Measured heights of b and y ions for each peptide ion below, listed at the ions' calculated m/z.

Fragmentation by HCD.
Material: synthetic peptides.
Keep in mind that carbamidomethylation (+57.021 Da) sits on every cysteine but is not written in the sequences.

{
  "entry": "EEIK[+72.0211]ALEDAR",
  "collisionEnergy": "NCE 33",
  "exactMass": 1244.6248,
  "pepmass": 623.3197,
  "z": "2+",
  "mzs": [175.119,246.156,259.092,361.183,490.226,603.310,674.347,874.463,1000.483],
  "intensities": [100,42,26,12,23,21,59,31,45],
  "ion": ["y1","y2","b2","y3","y4","y5","y6","y7","b8"]
}

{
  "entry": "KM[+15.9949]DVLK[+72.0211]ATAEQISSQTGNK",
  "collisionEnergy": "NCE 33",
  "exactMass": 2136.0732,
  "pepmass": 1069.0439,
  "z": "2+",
  "mzs": [147.113,318.177,391.165,419.225,490.233,603.317,634.315,721.348,803.433,834.432,874.470,1091.533,1162.570,1263.618,1334.655,1534.771,1647.855],
  "intensities": [39,35,24,61,18,21,53,66,25,41,21,36,70,72,100,51,41],
  "ion": ["y1","y3","b3","y4","b4","b5","y6","y7","b6","y8","b7","y10","y11","y12","y13","y14","y15"]
}

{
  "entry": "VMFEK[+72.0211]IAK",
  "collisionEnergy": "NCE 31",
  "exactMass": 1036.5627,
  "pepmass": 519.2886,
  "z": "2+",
  "mzs": [147.113,218.150,231.116,266.179,331.234,378.185,404.234,410.717,469.754,507.227,531.350,660.393,707.343,807.461,891.464,938.502],
  "intensities": [13,8,24,1,11,1,8,1,2,1,15,20,1,100,1,21],
  "ion": ["y1","y2","b2","y4 2+","y3","b3","y6 2+","b6 2+","y7 2+","b4","y4","y5","b5","y6","b7","y7"]
}

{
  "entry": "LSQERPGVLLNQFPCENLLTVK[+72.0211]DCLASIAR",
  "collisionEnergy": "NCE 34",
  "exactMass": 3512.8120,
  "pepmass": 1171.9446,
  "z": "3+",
  "mzs": [175.119,201.123,329.182,446.272,614.326,790.433,867.468,980.552,1305.683,1335.738,1482.806],
  "intensities": [100,34,26,68,31,46,63,47,42,28,81],
  "ion": ["y1","b2","b3","y4","b5","b14 2+","b8","b9","y11","b12","b13"]
}

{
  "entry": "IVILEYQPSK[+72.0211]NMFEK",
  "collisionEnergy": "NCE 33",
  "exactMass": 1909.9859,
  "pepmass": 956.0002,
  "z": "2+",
  "mzs": [147.113,213.160,276.155,326.244,423.224,439.328,478.231,526.758,554.264,568.370,668.307,731.434,859.492,868.423,955.455,1052.508,1180.567,1343.630,1472.673,1585.757,1698.841],
  "intensities": [5,78,4,44,10,7,1,2,6,6,13,2,1,8,8,100,6,19,12,6,2],
  "ion": ["y1","b2","y2","b3","y3","b4","y7 2+","y8 2+","y4","b5","y5","b6","b7","y6","y7","y8","y9","y10","y11","y12","y13"]
}

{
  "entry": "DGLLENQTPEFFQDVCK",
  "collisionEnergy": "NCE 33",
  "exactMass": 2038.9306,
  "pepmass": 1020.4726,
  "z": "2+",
  "mzs": [147.113,173.056,286.140,307.143,399.224,406.212,521.239,528.266,649.297,796.366,943.434,1169.530,1270.577,1512.679],
  "intensities": [19,8,100,41,14,13,30,6,24,20,13,59,15,7],
  "ion": ["y1","b2","b3","y2","b4","y3","y4","b5","y5","y6","y7","y9","y10","y12"]
}

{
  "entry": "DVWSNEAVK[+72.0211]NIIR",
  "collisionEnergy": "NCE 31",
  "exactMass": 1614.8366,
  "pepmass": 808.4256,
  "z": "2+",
  "mzs": [175.119,215.103,288.203,401.182,401.287,407.761,443.279,488.214,515.330,602.257,608.338,715.446,721.370,731.299,802.337,814.515,885.552,901.405,1014.594,1101.521,1128.637,1215.669,1401.749],
  "intensities": [81,30,41,31,17,2,2,28,56,5,2,99,7,16,3,81,83,12,60,3,59,100,11],
  "ion": ["y1","b2","y2","b3","y3","y6 2+","y7 2+","b4","y4","b5","y10 2+","y5","b12 2+","b6","b7","y6","y7","b8","y8","b9","y9","y10","y11"]
}

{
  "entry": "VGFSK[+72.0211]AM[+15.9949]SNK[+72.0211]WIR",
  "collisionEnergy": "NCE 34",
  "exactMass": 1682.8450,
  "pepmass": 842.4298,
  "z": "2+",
  "mzs": [157.097,175.119,288.203,304.166,474.282,674.398,690.851,764.385,788.441,875.473,1022.509,1093.546,1293.662,1380.694],
  "intensities": [22,100,22,13,33,15,30,12,27,78,49,89,24,28],
  "ion": ["b2","y1","y2","b3","y3","y4","y10 2+","y11 2+","y5","y6","y7","y8","y9","y10"]
}

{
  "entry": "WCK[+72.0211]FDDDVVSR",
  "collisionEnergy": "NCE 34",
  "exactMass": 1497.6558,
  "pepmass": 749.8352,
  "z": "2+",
  "mzs": [175.119,262.151,361.219,460.288,575.315,576.780,690.342,805.369,952.437,1152.553],
  "intensities": [23,15,15,31,31,3,26,51,100,88],
  "ion": ["y1","y2","y3","y4","y5","y9 2+","y6","y7","y8","y9"]
}

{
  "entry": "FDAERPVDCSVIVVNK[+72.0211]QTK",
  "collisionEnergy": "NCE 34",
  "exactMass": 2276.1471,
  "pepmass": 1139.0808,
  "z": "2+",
  "mzs": [147.113,248.160,376.219,576.335,619.283,690.378,789.446,888.515,930.432],
  "intensities": [32,51,37,32,21,62,61,31,100],
  "ion": ["y1","y2","y3","y4","b5","y5","y6","y7","b8"]
}

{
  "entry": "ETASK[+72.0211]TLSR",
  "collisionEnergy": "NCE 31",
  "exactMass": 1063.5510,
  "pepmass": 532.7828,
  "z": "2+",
  "mzs": [175.119,231.098,238.645,262.151,338.703,375.235,382.219,389.167,417.738,468.261,476.283,589.283,676.399,690.330,763.431,803.415,834.468,890.447,935.516],
  "intensities": [30,12,1,36,11,31,20,1,8,5,100,1,36,1,72,1,54,1,3],
  "ion": ["y1","b2","y4 2+","y2","y5 2+","y3","y6 2+","b4","y7 2+","y8 2+","y4","b5","y5","b6","y6","b7","y7","b8","y8"]
}